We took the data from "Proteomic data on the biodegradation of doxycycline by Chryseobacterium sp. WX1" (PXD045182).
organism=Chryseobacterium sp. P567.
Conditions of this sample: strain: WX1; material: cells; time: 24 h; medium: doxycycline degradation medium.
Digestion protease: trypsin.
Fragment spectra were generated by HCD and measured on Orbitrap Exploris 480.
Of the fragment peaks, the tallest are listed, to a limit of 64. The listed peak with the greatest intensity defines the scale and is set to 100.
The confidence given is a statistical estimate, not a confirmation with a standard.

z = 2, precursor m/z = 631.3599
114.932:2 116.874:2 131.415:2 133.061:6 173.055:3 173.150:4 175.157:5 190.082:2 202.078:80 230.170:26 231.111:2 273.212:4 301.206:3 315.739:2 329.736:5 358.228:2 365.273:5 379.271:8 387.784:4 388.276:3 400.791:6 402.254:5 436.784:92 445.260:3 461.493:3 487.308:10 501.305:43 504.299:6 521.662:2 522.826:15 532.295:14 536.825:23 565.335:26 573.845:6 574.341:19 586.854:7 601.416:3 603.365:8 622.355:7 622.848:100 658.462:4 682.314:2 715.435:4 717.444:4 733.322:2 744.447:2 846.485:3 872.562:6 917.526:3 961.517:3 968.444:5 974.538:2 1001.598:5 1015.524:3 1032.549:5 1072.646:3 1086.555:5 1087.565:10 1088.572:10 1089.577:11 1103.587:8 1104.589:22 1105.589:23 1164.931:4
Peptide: (tmt)-AK(tmt)VDEAGN
Estimated probability: 98%
Lower-ranked matches: nothing close
Elemental formula: C48[13C]8H94N12[15N]2O18 | Matched intensity: 49% | Bonds covered: 6 of 7 | Specificity: one end was not made by the enzyme | Stretches of unproven order: V3-D4
Identified fragments: y1 = 133.061; y2 = 190.082; y7 = 961.517; b1 = 301.206; b2 = 658.462; b4 = 872.562; b4 2+ = 436.784; b5 = 1001.598; b5 2+ = 501.305; b6 = 1072.646; b6 2+ = 536.825; b7 2+ = 565.335; y2-NH3 = 173.055; a1 = 273.212; p-H2O 2+ = 622.355; p-NH3 2+ = 622.848; cleaved tag = 230.170